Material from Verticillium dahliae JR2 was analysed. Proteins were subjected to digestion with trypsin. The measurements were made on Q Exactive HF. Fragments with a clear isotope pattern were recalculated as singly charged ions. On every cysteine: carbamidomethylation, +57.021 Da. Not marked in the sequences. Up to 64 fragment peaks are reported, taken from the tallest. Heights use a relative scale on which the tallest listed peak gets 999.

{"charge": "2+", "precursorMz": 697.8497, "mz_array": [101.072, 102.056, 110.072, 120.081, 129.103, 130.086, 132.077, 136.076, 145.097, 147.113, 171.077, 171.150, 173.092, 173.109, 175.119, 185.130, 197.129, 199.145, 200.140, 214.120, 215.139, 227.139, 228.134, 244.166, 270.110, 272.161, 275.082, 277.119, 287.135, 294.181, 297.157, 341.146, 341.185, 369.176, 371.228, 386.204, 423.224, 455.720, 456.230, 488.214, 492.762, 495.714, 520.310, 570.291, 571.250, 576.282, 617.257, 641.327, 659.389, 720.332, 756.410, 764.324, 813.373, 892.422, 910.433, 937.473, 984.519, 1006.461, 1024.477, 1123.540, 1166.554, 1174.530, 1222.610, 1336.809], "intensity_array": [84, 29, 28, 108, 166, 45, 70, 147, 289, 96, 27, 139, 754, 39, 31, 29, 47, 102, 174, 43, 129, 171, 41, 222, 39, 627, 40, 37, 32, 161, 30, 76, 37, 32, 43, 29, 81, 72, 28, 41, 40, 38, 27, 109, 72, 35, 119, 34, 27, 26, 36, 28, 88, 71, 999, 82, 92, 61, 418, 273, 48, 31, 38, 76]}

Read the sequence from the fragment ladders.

The precursor's neutral mass is 1393.685 Da, given m/z 697.8497 and charge 2+.

y series (read from the C-terminus; start 19.018, water plus a proton):
y1 147.113: +128.095 = K
y2 294.181: +147.068 = F
y3 423.224: +129.043 = E
y4 570.291: +147.067 = F
y5 641.327: +71.036 = A
y7 813.373: +172.046 = a gap, perhaps D + G
y8 910.433: +97.060 = P
y9 1024.477: +114.044 = N
y10 1123.540: +99.063 = V
y11 1222.610: +99.070 = V
Subtracting the last y ion from MH+: 172.08 = a gap, perhaps A + T

b series from the N-terminal end, starting value H+ (1.007):
b2 173.092: +172.085 = a gap, perhaps A + T
b3 272.161: +99.069 = V
b4 371.228: +99.067 = V

That gives [gap 172.085]VVNP[gap 172.046]AFEFK; these steps do not settle the rest.

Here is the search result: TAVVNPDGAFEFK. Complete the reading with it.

TA accounts for the 172.085 gap (calc. 172.085).
DG accounts for the 172.046 gap (calc. 172.048).
Whole peptide: calculated 1393.688 Da, measured 1393.685.

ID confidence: confident
Explained peaks:
  102.06 E immonium
  120.08 F immonium
  129.10 y1-18
  130.09 y1-17
  145.10 a2
  147.11 y1
  171.15 VV-28 internal
  173.09 b2
  199.15 VV internal
  214.12 VN internal
  244.17 a3
  270.11 PDG internal
  272.16 b3
  277.12 FE internal
  294.18 y2
  341.15 PDGA internal
  371.23 b4
  423.22 y3
  455.72 y8^2
  488.21 PDGAF internal
  570.29 y4
  617.26 PDGAFE internal
  641.33 y5
  813.37 y7
  892.42 y8-18
  910.43 y8
  1006.46 y9-18
  1024.48 y9
  1123.54 y10
  1222.61 y11